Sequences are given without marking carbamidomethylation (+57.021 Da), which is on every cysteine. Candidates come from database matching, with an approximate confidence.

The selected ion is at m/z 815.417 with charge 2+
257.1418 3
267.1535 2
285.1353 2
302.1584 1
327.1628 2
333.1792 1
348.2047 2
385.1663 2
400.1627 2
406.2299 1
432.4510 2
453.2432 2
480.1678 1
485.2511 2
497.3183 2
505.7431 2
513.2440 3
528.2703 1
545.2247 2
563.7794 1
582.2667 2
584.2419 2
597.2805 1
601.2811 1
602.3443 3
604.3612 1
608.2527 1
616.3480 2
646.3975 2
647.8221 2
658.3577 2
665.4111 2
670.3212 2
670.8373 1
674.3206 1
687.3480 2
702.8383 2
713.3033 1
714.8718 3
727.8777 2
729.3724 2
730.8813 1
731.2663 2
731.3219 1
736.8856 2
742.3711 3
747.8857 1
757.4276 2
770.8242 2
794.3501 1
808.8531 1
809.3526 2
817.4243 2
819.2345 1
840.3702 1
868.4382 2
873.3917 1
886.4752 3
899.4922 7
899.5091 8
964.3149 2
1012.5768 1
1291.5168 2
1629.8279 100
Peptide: HFDISMPSLPVSATK [90%]
PTMs: none
Share of listed intensity explained: 60%
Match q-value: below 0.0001
Taxon: Saccharomyces cerevisiae
Precursor neutral mass: 1628.819 Da
Order not shown by the fragments: H1-F2, S5-M6, P7-L9, P10-V11, S12-T14
Fragment annotation:
a2+	257.1418
b2+	285.1353
b3+	400.1627
y4+	406.2299
a4+	485.2511
b9-H2O++	505.7431
b4+	513.2440
b5-H2O+	582.2667
y6+	602.3443
b6-H2O+	713.3033
b6+	731.3219
b14++	742.3711
y9+	899.5091
p+	1629.8279

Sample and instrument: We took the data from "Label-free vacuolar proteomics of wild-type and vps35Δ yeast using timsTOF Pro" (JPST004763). The sample material stems from Saccharomyces cerevisiae. Sample details: strain: BY4741; material: isolated vacuoles; genotype: vps35 deletion; time: stationary phase. Proteolysis was carried out with trypsin. The data come from timsTOF Pro.